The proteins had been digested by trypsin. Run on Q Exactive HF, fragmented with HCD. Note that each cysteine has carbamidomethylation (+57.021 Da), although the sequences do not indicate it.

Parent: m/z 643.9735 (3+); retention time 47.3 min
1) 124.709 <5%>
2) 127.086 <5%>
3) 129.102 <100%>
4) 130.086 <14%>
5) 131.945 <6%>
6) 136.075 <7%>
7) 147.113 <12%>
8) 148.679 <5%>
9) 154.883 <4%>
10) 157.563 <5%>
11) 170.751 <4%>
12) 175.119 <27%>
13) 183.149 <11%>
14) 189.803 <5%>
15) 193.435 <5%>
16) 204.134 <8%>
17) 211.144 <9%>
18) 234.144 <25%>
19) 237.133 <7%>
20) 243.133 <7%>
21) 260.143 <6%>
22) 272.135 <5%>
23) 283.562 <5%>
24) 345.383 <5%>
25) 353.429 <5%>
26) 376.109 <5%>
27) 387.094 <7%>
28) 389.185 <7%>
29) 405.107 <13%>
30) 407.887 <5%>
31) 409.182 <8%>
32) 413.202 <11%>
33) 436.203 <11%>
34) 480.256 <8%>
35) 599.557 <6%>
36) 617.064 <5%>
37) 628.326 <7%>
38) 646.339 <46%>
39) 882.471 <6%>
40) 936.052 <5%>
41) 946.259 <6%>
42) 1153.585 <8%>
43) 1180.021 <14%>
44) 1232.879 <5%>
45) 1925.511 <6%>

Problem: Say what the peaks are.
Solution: 129.10 y1-H2O, 130.09 y1-NH3, 147.11 y1, 234.14 y2, 260.14 b2, 387.09 internal EDC-H2O, 389.19 b3, 405.11 internal EDC, 409.18 internal PSSH, 413.20 internal PISD, 436.20 y4, 628.33 y6-H2O, 646.34 y6, 882.47 y8, 1153.59 y11

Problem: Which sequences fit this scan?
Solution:
1) MKEDCLPSSHVPISDSK 0.99

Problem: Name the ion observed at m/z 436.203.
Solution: The ion y4 gives the peak at m/z 436.203; it corresponds to the last 4 residues (SDSK), charge 1+.

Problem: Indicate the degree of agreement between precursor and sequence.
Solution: Calculated m/z: 643.9730; error: +0.8 ppm.